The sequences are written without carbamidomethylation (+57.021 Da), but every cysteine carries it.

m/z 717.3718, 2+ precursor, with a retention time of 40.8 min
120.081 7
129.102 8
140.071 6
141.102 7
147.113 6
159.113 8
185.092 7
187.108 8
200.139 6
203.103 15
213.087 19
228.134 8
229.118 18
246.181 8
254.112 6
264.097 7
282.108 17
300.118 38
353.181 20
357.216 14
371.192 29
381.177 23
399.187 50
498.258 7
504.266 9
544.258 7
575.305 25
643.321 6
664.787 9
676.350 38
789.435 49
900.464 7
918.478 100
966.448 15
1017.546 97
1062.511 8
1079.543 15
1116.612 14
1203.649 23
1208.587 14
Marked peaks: {"y1+": 147.113, "y2+": 246.181, "y4+": 504.266, "y5+": 575.305, "y6+": 676.350, "y7+": 789.435, "y8+": 918.478, "y9+": 1017.546, "y10+": 1116.612, "y11+": 1203.649, "y1-H2O+": 129.102, "y3-H2O+": 357.216, "y8-H2O+": 900.464, "b2-H2O+": 213.087, "b3-H2O+": 300.118, "b4-H2O+": 399.187, "b5-H2O+": 498.258, "a2+": 203.103, "int SV-CO": 159.113, "int SV": 187.108, "int VE": 229.118}
Proposed peptide: ETSVVELTAEEVK
Conf.: firm, 99%
Not ruled out: none
Modified residues: none | Chemical formula: C61H104N14O25 | Calculated monoisotopic mass: 1432.7297 Da | Precursor error: -0.5 ppm | Bond coverage: 10 of 12 | Stretches of unproven order: E1-T2

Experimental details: Taxon: Homo sapiens. Method used for fragmentation: HCD.